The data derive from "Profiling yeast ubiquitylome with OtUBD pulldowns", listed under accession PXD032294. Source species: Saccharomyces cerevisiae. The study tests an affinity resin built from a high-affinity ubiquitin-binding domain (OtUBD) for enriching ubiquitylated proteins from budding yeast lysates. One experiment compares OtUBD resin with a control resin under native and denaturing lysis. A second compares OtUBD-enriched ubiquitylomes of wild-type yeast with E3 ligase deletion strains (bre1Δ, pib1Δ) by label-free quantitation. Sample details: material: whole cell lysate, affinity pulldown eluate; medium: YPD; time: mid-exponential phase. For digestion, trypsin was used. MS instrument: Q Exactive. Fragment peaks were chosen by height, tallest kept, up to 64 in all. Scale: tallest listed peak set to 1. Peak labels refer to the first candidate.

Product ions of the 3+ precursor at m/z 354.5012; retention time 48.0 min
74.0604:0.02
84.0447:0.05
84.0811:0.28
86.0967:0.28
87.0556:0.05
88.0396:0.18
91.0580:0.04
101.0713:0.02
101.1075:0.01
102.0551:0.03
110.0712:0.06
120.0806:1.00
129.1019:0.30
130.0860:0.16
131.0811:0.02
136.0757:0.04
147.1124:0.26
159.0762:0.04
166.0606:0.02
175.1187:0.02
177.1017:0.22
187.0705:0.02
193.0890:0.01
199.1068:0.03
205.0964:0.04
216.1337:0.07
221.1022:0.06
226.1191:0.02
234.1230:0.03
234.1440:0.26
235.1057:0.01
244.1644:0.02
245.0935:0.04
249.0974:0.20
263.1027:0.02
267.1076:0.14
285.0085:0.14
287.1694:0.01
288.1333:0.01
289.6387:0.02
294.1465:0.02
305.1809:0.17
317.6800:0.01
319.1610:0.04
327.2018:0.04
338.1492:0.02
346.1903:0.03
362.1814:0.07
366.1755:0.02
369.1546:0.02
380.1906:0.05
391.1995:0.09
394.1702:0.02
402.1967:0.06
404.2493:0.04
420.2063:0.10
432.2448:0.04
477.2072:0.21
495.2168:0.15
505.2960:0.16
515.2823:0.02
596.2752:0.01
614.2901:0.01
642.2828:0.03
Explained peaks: 147.1124: y1; 74.0604: y1^2; 234.1440: y2; 305.1809: y3; 420.2063: y4; 267.1076: b2; 380.1906: b3; 495.2168: b4; 642.2828: b5; 129.1019: y1-18; 130.0860: y1-17; 216.1337: y2-18; 287.1694: y3-18; 402.1967: y4-18; 249.0974: b2-18; 362.1814: b3-18; 477.2072: b4-18; 102.0551: a1; 614.2901: a5; 131.0811: int(AS-28); 159.0762: int(AS); 187.0705: int(DA); 235.1057: int(DF-28); 263.1027: int(DF); 366.1755: int(HLD); 84.0447: imm(E-18); 84.0811: imm(K-17); 86.0967: imm(L/I); 88.0396: imm(D); 101.1075: imm(K); 110.0712: imm(H); 120.0806: imm(F)
ID: EHLDFDASK, probability 99%
Elemental formula: C46H68N12O17 | Monoisotopic mass: 1060.4825 Da | Precursor error: -0.7 ppm | Explained intensity: 75% | Bonds covered: 7 of 8 | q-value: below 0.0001 | Source protein: ADP-ribosylation factor GTPase-activating protein GCS1 (GCS1, P35197) | Location: 131-139 | Observed mass: 1060.482 Da | Residues the ladder does not order: E1-H2